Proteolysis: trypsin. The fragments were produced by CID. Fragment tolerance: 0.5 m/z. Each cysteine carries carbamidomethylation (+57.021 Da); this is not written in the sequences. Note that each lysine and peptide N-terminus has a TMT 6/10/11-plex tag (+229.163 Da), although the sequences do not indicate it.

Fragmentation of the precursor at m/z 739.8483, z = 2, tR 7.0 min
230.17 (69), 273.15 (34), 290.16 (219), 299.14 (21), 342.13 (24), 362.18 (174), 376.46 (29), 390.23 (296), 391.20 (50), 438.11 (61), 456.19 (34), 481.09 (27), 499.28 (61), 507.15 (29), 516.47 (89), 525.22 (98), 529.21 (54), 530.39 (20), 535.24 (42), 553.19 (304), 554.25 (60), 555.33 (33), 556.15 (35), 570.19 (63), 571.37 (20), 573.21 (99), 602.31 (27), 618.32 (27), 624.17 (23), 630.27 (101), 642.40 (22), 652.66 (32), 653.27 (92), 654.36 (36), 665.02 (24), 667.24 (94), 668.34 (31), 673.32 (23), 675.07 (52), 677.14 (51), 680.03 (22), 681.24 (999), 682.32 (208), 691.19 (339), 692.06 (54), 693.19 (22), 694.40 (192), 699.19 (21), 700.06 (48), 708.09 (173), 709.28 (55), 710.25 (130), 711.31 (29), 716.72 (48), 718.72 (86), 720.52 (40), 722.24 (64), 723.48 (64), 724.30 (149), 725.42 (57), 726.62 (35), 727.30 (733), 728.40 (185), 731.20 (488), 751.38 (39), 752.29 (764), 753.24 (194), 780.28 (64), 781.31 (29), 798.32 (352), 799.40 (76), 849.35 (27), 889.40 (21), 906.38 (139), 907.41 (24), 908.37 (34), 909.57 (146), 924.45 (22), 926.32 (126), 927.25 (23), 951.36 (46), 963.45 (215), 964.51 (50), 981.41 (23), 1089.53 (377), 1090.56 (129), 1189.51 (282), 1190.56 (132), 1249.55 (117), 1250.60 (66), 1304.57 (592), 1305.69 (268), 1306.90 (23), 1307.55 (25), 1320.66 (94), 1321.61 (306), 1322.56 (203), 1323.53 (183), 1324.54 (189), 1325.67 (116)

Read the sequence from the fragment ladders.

A neutral mass of 1477.682 Da follows from the precursor at m/z 739.8483 with charge 2+.

y ladder as read from the C-terminus, with water plus a proton (19.018) as the base:
y2 290.16: +271.14 = a gap (could be D + R, in either order)
y? 573.21: +283.05 = a gap (could be P + W, in either order)
y? 630.27: +57.06 = G
y? 727.30: +97.03 = P
y? 798.32: +71.02 = A
y? 926.32: +128.00 = Q
y? 1089.53: +163.21 = Y
MH+ minus the last y ion: 389.16 = C(+57.02) with the terminal +229.16

b series, N-terminal residue first, counted from a proton (1.007):
b1 390.23: +389.22 = C(+57.02) with the terminal +229.16
b2 553.19: +162.96 = Y
b3 681.24: +128.05 = Q
b4 752.29: +71.05 = A
b5 849.35: +97.06 = P
b6 906.38: +57.03 = G
b7 963.45: +57.07 = G
b9 1189.51: +226.06 = a gap (could be E + P, or L/I + L/I, in either order)
b10 1304.57: +115.06 = D
Subtract the last b ion from the whole peptide (MH+, less water): 156.11 = R

The steps fix CYQAPGG[226.06 Da]DR, where a mass stands for residues that they leave open.

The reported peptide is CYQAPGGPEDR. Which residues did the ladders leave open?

PE accounts for the 226.06 gap (calc. 226.095).
Total: 1477.682 Da calculated, 1477.682 Da from the precursor.

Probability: 99%
Assigned peaks: 273.15 = y2-NH3, 290.16 = y2, 362.18 = a1, 390.23 = b1, 391.20 = b1 13C, 499.28 = y4-NH3, 525.22 = a2, 535.24 = b2-H2O, 553.19 = b2, 554.25 = b2 13C, 573.21 = y5, 630.27 = y6, 653.27 = a3, 681.24 = b3, 682.32 = b3 13C, 710.25 = y7-NH3, 711.31 = y7-NH3 13C, 724.30 = a4, 727.30 = y7, 728.40 = y7 13C, 731.20 = prec-H2O 2+, 752.29 = b4, 753.24 = b4 13C, 780.28 = y8-H2O, 798.32 = y8, 799.40 = y8 13C, 849.35 = b5, 889.40 = b6-NH3, 906.38 = b6, 907.41 = b6 13C, 908.37 = y9-H2O, 926.32 = y9, 927.25 = y9 13C, 963.45 = b7, 964.51 = b7 13C, 1089.53 = y10, 1090.56 = y10 13C, 1189.51 = b9, 1190.56 = b9 13C, 1304.57 = b10, 1305.69 = b10 13C